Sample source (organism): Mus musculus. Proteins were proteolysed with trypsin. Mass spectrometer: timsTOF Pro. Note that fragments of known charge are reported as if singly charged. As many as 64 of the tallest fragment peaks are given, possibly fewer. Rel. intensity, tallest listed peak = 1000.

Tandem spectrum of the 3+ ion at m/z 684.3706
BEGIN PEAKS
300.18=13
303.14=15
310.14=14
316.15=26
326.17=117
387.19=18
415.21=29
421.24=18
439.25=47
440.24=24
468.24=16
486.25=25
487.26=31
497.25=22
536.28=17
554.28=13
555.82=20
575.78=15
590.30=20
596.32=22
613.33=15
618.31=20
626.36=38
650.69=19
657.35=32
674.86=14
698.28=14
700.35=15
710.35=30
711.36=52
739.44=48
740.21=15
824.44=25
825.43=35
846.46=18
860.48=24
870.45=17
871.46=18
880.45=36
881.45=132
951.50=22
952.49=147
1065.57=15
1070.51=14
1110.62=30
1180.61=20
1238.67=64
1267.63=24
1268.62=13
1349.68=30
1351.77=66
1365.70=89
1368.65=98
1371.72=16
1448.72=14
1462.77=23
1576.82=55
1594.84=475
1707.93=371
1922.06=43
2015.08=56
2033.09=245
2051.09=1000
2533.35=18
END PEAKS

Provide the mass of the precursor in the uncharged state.
Using (m/z − 1.00728) × 3, the mass is 2050.090 Da.

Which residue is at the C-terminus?
It is lysine (K).

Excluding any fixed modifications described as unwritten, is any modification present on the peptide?
Yes, the peptide is modified: hydroxyisobutyrylation on K2.

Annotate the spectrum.
626.36 y5; 739.44 y6; 1110.62 y9; 555.82 y9 2+; 1238.67 y10; 1351.77 y11; 1594.84 y13; 1707.93 y14; 1922.06 y15; 700.35 b5; 1576.82 y13-H2O; 326.17 b2-H2O; 439.25 b3-H2O; 440.24 b3-NH3; 554.28 b4-H2O; 2051.09 precursor

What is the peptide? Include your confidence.
* EK[hydroxyisobutyryl]IDQLQEELLHTQLK, high, 90%

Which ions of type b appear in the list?
b5.

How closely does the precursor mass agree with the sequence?
m/z (calc) = 684.3722; error = -2.3 ppm.

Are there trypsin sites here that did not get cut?
None present.